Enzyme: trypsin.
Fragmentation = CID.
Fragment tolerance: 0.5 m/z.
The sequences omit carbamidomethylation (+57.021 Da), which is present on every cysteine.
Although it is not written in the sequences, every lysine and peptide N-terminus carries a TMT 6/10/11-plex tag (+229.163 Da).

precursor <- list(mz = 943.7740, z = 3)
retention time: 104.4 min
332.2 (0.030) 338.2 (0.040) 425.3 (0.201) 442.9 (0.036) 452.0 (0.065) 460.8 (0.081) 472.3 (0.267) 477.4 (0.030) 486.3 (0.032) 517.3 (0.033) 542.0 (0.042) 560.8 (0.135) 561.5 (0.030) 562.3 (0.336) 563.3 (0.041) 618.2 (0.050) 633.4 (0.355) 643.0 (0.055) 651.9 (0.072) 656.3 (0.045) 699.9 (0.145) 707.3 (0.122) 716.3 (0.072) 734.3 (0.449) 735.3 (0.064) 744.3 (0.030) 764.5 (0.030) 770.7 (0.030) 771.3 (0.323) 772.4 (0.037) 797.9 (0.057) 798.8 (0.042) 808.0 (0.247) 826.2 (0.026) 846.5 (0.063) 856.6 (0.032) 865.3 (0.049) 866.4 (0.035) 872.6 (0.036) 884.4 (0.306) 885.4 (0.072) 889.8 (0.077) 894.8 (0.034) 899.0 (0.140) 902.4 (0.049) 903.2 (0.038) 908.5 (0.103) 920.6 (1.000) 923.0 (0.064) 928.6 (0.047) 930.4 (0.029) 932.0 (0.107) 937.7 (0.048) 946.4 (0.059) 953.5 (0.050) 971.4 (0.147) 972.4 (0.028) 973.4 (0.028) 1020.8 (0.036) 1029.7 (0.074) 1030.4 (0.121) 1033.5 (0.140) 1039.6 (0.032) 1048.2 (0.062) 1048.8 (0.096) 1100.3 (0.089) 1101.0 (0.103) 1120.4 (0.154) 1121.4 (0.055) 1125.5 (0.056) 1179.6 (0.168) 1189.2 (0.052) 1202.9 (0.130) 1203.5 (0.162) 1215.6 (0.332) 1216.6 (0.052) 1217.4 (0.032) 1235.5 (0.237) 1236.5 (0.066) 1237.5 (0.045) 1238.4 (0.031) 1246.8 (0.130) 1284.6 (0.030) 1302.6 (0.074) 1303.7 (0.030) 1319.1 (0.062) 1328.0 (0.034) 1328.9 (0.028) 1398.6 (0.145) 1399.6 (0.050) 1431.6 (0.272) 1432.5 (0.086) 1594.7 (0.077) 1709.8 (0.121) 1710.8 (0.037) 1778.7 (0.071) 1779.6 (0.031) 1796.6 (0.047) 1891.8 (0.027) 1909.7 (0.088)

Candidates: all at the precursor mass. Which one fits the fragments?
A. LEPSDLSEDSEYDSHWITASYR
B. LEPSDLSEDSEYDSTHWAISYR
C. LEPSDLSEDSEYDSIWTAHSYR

C: LEPSDLSEDSEYDSIWTAHSYR.

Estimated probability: 99%
Ions assigned:
  338.2 y2+
  425.3 y3+
  460.8 y7++
  472.3 b2+
  517.3 y8++
  560.8 y9++
  562.3 y4+
  563.3 y4+ iso1
  633.4 y5+
  656.3 b4+
  699.9 y11++
  707.3 b11-H2O++
  734.3 y6+
  735.3 y6+ iso1
  764.5 y12++
  771.3 b5+
  772.4 b5+ iso1
  797.9 b12++
  808.0 y13++
  865.3 y14++
  884.4 b6+
  885.4 b6+ iso1
  899.0 b14++
  902.4 y7-H2O+
  920.6 y7+
  953.5 b7-H2O+
  971.4 b7+
  972.4 b7+ iso1
  973.4 y16++
  1030.4 y17++
  1033.5 y8+
  1048.8 b16++
  1120.4 y9+
  1121.4 y9+ iso1
  1179.6 y20++
  1203.5 b19++
  1215.6 b9+
  1216.6 b9+ iso1
  1235.5 y10+
  1236.5 y10+ iso1
  1246.8 b20++
  1284.6 b10-H2O+
  1302.6 b10+
  1303.7 b10+ iso1
  1328.0 b21++
  1398.6 y11+
  1399.6 y11+ iso1
  1431.6 b11+
  1432.5 b11+ iso1
  1594.7 b12+
  1709.8 b13+
  1710.8 b13+ iso1
  1796.6 b14+
  1909.7 b15+